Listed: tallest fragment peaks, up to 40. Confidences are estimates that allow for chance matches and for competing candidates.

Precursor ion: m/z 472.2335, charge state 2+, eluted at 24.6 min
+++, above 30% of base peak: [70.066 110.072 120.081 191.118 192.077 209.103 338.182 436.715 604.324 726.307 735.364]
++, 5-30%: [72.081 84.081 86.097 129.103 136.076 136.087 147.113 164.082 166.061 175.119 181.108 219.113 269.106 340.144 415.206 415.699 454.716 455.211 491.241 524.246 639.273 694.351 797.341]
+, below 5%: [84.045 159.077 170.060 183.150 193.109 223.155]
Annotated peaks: y(1) at 175.119, y(4) at 491.241, y(5) at 604.324, y(6) at 735.364, y(7)^2 at 436.715, b(2) at 209.103, b(3) at 340.144, a(2) at 181.108, int. HM at 269.106, imm. L/I at 86.097, imm. H at 110.072
Best hit: AHMLANMR
Confidence: 99%
Other candidates: none in contention
Modifications: none; Calculated mass: 942.4528 Da; Explained intensity: 47%; Measured neutral mass: 942.452 Da; Order not shown by the fragments: A5-M7

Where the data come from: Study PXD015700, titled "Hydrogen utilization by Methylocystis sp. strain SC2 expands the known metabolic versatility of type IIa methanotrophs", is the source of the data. Organism(s): Methylocystis hydrogenophila. Conditions of this sample: strain: SC2; material: cells. Digested with trypsin. Spectra from Q Exactive.